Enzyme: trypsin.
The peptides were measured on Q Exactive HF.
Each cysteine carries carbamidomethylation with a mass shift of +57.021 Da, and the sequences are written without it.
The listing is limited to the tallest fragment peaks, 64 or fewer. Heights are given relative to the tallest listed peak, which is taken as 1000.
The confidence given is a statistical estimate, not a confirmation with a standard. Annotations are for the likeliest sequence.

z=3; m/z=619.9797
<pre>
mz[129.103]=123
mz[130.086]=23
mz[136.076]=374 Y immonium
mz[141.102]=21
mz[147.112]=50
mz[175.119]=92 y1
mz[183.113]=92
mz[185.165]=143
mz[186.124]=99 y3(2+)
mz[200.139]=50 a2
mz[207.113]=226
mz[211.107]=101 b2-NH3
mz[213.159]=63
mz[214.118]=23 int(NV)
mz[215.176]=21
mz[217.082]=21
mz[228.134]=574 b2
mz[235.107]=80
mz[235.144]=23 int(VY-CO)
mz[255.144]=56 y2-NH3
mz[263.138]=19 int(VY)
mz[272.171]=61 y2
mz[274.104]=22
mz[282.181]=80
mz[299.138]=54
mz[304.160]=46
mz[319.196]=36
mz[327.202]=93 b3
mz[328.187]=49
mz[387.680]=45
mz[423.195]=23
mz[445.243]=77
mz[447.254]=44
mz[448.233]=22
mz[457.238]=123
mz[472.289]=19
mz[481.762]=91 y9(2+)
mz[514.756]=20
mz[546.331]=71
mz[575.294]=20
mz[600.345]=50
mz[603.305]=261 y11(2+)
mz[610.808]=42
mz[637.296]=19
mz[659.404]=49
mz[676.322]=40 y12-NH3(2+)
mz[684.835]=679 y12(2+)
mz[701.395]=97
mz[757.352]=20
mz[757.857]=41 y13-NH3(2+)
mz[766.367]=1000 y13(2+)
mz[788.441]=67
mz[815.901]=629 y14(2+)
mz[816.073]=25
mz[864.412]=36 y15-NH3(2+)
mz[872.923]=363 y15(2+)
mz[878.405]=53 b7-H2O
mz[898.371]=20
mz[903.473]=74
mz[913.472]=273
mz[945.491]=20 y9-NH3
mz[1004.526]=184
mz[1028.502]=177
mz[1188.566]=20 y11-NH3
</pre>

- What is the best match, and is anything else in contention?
    INVYYNEASGGRYVPR, very high, 99%

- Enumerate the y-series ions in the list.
  y1, y2, y3, y9, y11, y12, y13, y14 and y15.